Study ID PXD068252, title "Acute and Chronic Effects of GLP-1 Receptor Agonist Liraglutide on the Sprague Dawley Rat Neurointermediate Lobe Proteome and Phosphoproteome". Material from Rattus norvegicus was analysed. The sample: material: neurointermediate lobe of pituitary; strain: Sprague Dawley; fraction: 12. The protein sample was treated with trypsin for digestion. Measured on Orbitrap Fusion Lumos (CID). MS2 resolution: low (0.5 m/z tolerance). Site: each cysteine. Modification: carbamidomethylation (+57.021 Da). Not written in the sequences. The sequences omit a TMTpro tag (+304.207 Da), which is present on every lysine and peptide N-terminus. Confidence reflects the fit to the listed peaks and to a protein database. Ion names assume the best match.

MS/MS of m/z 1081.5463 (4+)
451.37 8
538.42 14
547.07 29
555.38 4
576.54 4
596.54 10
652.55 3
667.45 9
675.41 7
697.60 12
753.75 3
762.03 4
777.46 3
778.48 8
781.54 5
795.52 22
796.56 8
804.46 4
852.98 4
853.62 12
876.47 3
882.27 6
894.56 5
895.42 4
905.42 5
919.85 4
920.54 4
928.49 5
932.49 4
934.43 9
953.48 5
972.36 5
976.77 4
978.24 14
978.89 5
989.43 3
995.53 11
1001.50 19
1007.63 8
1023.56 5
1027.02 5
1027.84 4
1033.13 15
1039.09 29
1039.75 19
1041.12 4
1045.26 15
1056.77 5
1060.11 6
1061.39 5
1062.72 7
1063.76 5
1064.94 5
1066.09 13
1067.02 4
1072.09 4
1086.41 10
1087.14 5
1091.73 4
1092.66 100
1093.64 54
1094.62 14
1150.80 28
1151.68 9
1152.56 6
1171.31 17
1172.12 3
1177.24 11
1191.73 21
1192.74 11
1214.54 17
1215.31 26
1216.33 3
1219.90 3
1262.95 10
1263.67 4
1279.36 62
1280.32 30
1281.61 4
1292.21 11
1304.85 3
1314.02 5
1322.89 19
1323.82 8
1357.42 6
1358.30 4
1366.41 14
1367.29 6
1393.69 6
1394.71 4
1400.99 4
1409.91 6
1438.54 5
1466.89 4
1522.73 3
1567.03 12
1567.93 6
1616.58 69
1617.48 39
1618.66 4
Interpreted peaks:
y1 +K: 451.37
y2 +S: 538.42
y3 +E: 667.45
y4 +Q: 795.52
y5 +V: 894.56
y7 +PT: 1092.66
y7++: 547.07
y8 +V: 1191.73
y8++: 596.54
y9 +L: 1304.85
b4: 781.54
b6 +NQ: 1023.56
b9 +EQI: 1393.69
b9++: 697.60
b10 +E: 1522.73
b13++ +ESK: 1086.41
b14++ +E: 1150.80
b15++ +Q: 1214.54
b16++ +E: 1279.36
b17++ +S: 1322.89
b18++ +S: 1366.41
b21++ +SGG: 1466.89
b23++ +SL: 1567.03
b24++ +V: 1616.58
y4-H2O: 777.46
y4-NH3: 778.48
y6 or a6: 995.53
y4 13C: 796.56
y7 13C: 1093.64
y8 13C: 1192.74
b9 13C: 1394.71
Best candidate: SEMENQEQIEESKEQESSSGGSLVPTVQESK
Reliability: almost certain, 99%
Modifications: only the fixed ones; Theoretical neutral mass: 4322.1529 Da; Error: +0.7 ppm; Matched intensity: 52%; Backbone bonds with an ion: 19 of 30; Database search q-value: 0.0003; Protein match: Protein disulfide-isomerase TMX3 (Tmx3, M0R402); Residues: 432-462; Species: Rattus norvegicus; Observed mass: 4322.156 Da